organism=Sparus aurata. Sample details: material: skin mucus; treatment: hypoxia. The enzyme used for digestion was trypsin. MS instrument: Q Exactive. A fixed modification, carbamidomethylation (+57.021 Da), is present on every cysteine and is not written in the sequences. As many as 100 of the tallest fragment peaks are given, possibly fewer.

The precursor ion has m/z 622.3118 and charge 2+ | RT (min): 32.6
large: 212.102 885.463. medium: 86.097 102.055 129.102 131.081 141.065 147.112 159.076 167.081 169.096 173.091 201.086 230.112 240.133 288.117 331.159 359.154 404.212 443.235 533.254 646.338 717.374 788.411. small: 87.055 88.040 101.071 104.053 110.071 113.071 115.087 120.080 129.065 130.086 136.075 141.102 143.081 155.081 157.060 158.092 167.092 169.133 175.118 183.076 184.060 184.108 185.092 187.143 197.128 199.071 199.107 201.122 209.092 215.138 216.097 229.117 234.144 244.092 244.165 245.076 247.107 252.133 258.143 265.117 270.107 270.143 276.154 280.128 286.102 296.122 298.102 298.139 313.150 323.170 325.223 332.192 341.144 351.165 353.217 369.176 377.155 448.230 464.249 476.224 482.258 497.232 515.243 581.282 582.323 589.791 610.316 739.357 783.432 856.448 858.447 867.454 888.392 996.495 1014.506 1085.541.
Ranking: {"ASAEPAALEGAEK": 0.99}
Modifications: none
Formula: C52H86N14O21
Share of listed intensity explained: 79%
Bond coverage: 10 of 12
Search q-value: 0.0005
Precursor neutral mass: 1242.609 Da
Cleavage: one end was not made by the enzyme
Residues the ladder does not order: A1-S2, G10-A11
Labelled peaks:
mz,ion
86.097,Imm-L/I
101.071,internal GA-CO
102.055,Imm-E
115.087,internal AA-CO
129.065,internal GA
129.102,y1-H2O
130.086,y1-NH3
131.081,a2
141.065,b2-H2O
141.102,internal PA-CO
143.081,internal AA
147.112,y1
159.076,b2
169.096,internal PA
173.091,internal AE-CO
183.076,internal AE-H2O
201.086,internal AE
212.102,b3-H2O
230.112,b3
240.133,internal PAA
258.143,y2-H2O
270.107,internal SAE-H2O
276.154,y2
280.128,internal AEP-H2O
288.117,internal SAE
298.139,internal AEP
331.159,a4
341.144,b4-H2O
353.217,internal PAAL
359.154,b4
369.176,internal AEPA
404.212,y4
443.235,y9++
482.258,internal PAALE
515.243,y5-H2O
533.254,y5
646.338,y6
717.374,y7
788.411,y8
867.454,y9-H2O
885.463,y9
996.495,y10-H2O
1014.506,y10
1085.541,y11